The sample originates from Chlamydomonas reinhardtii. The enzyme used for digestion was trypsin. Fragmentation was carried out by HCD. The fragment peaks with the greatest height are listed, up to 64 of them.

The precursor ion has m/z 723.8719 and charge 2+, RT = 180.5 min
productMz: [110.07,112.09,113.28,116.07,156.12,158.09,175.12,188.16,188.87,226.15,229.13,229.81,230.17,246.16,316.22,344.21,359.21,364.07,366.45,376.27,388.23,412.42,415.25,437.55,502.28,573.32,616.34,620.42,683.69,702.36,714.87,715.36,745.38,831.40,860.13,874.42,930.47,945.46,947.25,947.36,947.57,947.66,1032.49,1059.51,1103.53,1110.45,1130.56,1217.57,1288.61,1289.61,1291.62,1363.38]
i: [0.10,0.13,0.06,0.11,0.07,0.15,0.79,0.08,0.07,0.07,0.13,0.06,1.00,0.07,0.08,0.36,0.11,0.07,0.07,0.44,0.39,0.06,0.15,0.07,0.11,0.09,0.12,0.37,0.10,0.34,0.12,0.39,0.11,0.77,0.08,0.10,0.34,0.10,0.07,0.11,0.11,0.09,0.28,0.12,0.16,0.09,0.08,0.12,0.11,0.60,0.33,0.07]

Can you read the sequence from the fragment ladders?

The precursor's neutral mass is 1445.729 Da, given m/z 723.8719 and charge 2+.

For the y series, read from the C-terminus and start from water plus a proton (19.018):
y1 175.12: +156.10 = R
y2 246.16: +71.04 = A
y4 388.23: +142.07 = tentatively A + A
y6 616.34: +228.11 = a gap (could be D + L/I, or E + V, or M + P, in either order)
y7 745.38: +129.04 = E
y8 874.42: +129.04 = E
y9 945.46: +71.04 = A
y10 1032.49: +87.03 = S
y11 1103.53: +71.04 = A
From the final y ion to the full peptide (MH+): 343.21 = N with the terminal +229.16

b-ion series, N-terminus onward, starting at 1.007 (a proton):
b1 344.21: +343.20 = N with the terminal +229.16
b2 415.25: +71.04 = A
b3 502.28: +87.03 = S
b4 573.32: +71.04 = A
b5 702.36: +129.04 = E
b6 831.40: +129.04 = E
b7 930.47: +99.07 = V
b8 1059.51: +129.04 = E

That gives [+229.1629]-NASAEEVE[142.07]AR; these steps do not settle the rest.

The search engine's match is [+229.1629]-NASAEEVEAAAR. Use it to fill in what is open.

142.07: AA, 142.074 by calculation
The whole peptide comes to 1445.731 Da, against 1445.729 measured.

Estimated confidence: near certain
Fragment annotation:
230.17 → intact tag
175.12 → y1
831.40 → b6
715.36 → prec-NH3^2
388.23 → y4
344.21 → b1
702.36 → b5
930.47 → b7
1032.49 → y10
1103.53 → y11
415.25 → b2
158.09 → y1-NH3
229.13 → y2-NH3
112.09 → imm R-NH3
616.34 → y6
1059.51 → b8
714.87 → prec-H2O^2
745.38 → y7
502.28 → b3
874.42 → y8
945.46 → y9
573.32 → b4
316.22 → a1
246.16 → y2